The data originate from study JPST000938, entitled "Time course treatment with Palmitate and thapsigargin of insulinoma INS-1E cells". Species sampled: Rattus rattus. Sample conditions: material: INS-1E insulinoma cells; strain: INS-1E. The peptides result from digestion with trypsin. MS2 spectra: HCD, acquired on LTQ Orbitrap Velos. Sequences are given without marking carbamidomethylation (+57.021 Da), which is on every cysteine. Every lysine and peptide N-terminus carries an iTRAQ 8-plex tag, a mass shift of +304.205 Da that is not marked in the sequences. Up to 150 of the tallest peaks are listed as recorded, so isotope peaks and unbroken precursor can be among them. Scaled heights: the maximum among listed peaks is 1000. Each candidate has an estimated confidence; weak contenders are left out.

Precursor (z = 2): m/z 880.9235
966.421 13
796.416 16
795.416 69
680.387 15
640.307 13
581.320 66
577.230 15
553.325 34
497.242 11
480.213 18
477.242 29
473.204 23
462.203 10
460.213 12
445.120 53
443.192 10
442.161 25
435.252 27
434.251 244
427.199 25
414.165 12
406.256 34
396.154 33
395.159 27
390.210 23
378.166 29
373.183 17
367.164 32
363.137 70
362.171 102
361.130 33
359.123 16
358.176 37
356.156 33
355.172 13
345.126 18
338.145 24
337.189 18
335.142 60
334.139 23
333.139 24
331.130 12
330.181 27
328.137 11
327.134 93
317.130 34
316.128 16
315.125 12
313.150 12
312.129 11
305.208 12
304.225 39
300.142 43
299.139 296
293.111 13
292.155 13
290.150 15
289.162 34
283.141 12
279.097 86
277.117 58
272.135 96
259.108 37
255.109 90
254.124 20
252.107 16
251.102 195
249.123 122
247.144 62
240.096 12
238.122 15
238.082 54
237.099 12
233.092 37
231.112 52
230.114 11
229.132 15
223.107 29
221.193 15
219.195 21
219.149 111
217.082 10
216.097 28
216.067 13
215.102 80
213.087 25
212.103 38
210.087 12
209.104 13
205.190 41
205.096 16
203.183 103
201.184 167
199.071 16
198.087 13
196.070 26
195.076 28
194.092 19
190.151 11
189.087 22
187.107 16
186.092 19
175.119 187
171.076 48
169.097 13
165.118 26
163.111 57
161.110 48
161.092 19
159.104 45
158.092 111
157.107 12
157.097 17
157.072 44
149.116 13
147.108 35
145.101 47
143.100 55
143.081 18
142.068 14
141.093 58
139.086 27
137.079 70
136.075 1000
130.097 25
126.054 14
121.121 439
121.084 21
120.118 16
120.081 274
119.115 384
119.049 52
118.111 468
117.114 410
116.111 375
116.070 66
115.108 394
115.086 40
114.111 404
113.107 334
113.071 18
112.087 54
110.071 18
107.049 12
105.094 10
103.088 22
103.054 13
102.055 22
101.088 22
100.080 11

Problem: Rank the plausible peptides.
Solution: EFVDYYYSTNR (prob. 0.99)

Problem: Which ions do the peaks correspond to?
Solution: imm(E) 102.055; imm(R-NH3) 112.087; reporter 113.107; reporter 114.111; reporter 115.108; reporter 116.111; reporter 117.114; reporter 118.111; reporter 119.115; reporter 120.118; reporter 121.121; imm(Y) 136.075; imm(Y) iso1 137.079; y1-H2O 157.107; y1-NH3 158.092; y1 175.119; y2-NH3 272.135; y2 289.162; intact tag 305.208; internal FVD 362.171; y3-NH3 373.183; internal VDY 378.166; y3 390.210; internal YYS-H2O 396.154; a1 406.256; internal YYS 414.165; b1 434.251; b1 iso1 435.252; internal DYY 442.161; y4-NH3 460.213; y4 477.242; a2 553.325; internal YYYS 577.230; b2 581.320; y5 640.307; b3 680.387; b4 795.416; b4 iso1 796.416; y7 966.421

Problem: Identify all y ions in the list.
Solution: y1, y2, y3, y4, y5 and y7.

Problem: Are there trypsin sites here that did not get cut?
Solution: Missed sites: 0.

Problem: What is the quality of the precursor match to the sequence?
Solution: The calculated m/z equals 880.9253; accordingly, the error equals -2.0 ppm.

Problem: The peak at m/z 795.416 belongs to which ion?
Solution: It is b4 at m/z 795.416: the first 4 residues (EFVD), charge 1+.